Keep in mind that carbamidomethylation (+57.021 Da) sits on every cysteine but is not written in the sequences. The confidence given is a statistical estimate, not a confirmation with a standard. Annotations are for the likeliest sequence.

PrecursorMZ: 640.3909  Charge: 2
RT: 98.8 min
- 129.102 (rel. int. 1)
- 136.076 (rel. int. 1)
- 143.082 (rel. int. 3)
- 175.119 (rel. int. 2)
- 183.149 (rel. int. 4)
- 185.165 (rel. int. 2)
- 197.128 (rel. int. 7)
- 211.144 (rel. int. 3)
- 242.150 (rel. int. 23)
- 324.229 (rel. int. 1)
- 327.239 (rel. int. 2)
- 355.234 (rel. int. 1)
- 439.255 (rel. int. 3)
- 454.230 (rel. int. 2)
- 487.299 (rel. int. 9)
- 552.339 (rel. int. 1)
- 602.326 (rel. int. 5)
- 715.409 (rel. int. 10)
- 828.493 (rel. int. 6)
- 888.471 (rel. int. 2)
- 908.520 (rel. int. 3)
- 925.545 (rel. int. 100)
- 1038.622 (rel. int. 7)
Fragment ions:
143.082: b2+
175.119: y1+
183.149: int. IP-CO
211.144: int. IP
242.150: b3+
324.229: int. IPL
327.239: a4+
355.234: b4+
439.255: int. PLLD
487.299: y4+
552.339: int. PLLDL
602.326: y5+
715.409: y6+
828.493: y7+
908.520: y8-NH3+
925.545: y8+
1038.622: y9+
First choice: AAVIPLLDLAQR, 99%
Mods: none | Explained intensity: 93% | Cleavages seen: 8 of 11 | Measured neutral mass: 1278.767 Da | Order taken from the database: L9-Q11

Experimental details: Experimental condition: organism: Cuerna striata; material: spermatostyles (pooled from several males); extract: SDS-PAGE gel slice, in-gel tryptic digest; fraction: gel slice 2. Proteolysis: trypsin. The instrument used was Orbitrap Fusion Lumos.